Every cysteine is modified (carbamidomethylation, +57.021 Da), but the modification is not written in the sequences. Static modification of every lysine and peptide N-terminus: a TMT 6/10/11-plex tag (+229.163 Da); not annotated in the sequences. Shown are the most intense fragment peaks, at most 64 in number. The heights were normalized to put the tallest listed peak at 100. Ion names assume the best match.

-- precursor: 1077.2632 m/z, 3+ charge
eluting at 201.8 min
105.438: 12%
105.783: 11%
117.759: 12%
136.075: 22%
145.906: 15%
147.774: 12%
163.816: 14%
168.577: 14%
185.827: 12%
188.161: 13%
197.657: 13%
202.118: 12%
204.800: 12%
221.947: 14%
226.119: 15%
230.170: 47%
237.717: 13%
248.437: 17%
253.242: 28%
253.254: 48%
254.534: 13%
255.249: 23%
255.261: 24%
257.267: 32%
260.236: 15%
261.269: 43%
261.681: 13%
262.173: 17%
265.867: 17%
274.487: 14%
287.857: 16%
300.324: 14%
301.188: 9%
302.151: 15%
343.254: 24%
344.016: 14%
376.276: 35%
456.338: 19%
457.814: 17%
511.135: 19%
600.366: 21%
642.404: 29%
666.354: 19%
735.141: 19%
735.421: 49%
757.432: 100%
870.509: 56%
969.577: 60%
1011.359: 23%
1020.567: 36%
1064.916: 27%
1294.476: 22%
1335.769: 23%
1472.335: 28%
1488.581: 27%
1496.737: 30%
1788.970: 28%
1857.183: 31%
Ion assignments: [(757.432, "b5+"), (969.577, "b7+"), (870.509, "b6+"), (230.170, "intact tag"), (376.276, "y1+"), (642.404, "b4+"), (343.254, "b1+"), (456.338, "b2+")]
Proposed peptides:
#1 LIADDLVQDGATIQTGIGSLPNAVFDK (fairly confident)
PTMs: only the fixed ones
Theoretical neutral mass: 3228.7648 Da
Share of listed intensity explained: 27%
Cleavages seen: 7 of 26
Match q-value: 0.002
Order not shown by the fragments: A3-D4, Q8-D26

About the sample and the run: The material is from Mytilus galloprovincialis. Sample conditions: material: oocytes; multiplexed conditions: seawater control, DMSO 1.5 M, ethylene glycol 1.5 M, each cryoprotectant with flash freezing or monitored slow freezing; fraction: 5. Proteins were proteolysed with trypsin. Note that the instrument was LTQ Orbitrap Elite.